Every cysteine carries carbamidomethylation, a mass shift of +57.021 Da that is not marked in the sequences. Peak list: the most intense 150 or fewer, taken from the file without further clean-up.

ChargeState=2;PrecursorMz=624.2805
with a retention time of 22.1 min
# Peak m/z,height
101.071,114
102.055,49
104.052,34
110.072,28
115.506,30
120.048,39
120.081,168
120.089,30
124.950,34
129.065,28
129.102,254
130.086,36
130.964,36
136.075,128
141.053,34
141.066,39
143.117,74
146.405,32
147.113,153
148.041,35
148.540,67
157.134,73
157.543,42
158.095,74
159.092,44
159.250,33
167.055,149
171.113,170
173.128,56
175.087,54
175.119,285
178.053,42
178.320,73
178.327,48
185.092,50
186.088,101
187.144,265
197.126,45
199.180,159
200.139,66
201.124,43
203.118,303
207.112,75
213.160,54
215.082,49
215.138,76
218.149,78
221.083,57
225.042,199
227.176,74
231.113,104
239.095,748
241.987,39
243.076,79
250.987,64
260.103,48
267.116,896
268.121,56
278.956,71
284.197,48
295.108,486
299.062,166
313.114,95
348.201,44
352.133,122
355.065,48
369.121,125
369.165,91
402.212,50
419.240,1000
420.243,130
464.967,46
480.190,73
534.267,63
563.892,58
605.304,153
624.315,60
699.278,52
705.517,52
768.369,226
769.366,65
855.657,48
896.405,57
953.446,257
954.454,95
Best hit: M(+15.99)FGQYADPFR 99%
Chemical formula: C57H78N14O16S
Monoisotopic mass: 1246.5441 Da
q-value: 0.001
Protein: Nuclear pore complex protein Nup155 (nup155.L, Q7ZWL0)
Location: 1185-1194
Protein's organism: Xenopus laevis
What each peak is:
m/z 101.071: Q immonium
m/z 104.052: M immonium
m/z 120.048: a1
m/z 120.081: F immonium
m/z 136.075: Y immonium
m/z 158.095: y1-NH3
m/z 175.119: y1
m/z 186.088: int GQ
m/z 231.113: b2-CH4SO
m/z 267.116: a2
m/z 268.121: a2 iso1
m/z 295.108: b2
m/z 352.133: b3
m/z 402.212: y3-NH3
m/z 419.240: y3
m/z 420.243: y3 iso1
m/z 480.190: b4
m/z 534.267: y4
m/z 605.304: y5
m/z 768.369: y6
m/z 769.366: y6 iso1
m/z 953.446: y8
m/z 954.454: y8 iso1

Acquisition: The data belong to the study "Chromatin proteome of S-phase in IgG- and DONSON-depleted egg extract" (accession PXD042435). The biological material was derived from Xenopus laevis. Recorded for this sample: material: egg extract replicating chromatin; fraction: band 05. Digestion enzyme: trypsin. The mass spectrometer was Orbitrap Fusion Lumos.